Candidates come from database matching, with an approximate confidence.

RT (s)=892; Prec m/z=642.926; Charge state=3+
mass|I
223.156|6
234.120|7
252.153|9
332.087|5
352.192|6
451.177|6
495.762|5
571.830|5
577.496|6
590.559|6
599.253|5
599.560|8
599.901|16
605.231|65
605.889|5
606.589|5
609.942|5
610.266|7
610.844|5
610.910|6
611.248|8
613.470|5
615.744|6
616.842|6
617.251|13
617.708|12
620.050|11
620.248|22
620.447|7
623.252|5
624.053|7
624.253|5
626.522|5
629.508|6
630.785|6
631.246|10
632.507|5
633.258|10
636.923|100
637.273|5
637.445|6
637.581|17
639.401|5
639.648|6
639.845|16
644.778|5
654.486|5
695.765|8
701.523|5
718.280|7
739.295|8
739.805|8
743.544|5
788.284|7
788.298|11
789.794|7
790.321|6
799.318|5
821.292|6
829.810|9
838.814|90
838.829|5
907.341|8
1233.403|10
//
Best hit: IHTGERPY[Phospho]AC[Carbamidomethyl]PDC[Carbamidomethyl]DR 0.90
Mods: phosphorylation on Y8, carbamidomethylation on C10 and carbamidomethylation on C13
Elemental formula: C75H116N25O29PS2
Calculated monoisotopic mass: 1925.7550 Da
Explained intensity: 47%
Backbone bonds with an ion: 6 of 14
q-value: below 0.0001
Protein match: DNA-binding protein REPIN1 (REPIN1, Q9BWE0)
Organism: Homo sapiens
Precursor neutral mass: 1925.756 Da
Order not shown by the fragments: G4-R6, P7-C10, P11-D12, C13-R15
Fragment assignments:
a2 223.156
b3 352.192
y14^3+ 605.231
precursor-H3PO4^3+ 610.266
b10-H2O^2+ 624.253
b10^2+ 633.258
precursor-H2O^3+ 636.923
b12^2+ 739.295
y12^2+ 788.284
y13-H2O^2+ 829.810
y13^2+ 838.814
y14^2+ 907.341
y9 1233.403

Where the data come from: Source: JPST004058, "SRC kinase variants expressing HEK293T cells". Species: Homo sapiens. Recorded for this sample: strain: HEK293T; material: cell lysate; extract: TiO2 phosphopeptide enrichment. Proteins were subjected to digestion with trypsin.